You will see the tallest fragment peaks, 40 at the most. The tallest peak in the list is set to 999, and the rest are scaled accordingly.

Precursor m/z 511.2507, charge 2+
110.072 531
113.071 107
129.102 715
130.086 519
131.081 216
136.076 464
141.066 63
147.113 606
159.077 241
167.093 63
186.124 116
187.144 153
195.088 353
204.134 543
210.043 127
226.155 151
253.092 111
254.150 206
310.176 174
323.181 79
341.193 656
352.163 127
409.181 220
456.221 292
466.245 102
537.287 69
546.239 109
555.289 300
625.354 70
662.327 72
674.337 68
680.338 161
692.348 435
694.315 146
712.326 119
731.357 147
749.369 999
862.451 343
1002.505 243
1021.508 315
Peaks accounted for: 110.072 = Imm-H, 129.102 = y1-H2O, 130.086 = y1-NH3, 136.076 = Imm-Y, 147.113 = y1, 310.176 = y2, 625.354 = y5, 694.315 = b7-H2O, 712.326 = b7
Top candidate: SGDHTLTYK
Conf.: 0.90
Matched intensity: 32%
Bond coverage: 3 of 8
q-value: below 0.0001
Species: Bacillus subtilis
Stretches of unproven order: S1-H4, T5-T7

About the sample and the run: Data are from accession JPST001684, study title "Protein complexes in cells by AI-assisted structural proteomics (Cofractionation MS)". The sample originates from Bacillus subtilis subsp. subtilis str. 168. Sample conditions: strain: 168. The proteins had been digested by trypsin. MS/MS acquired on Q Exactive.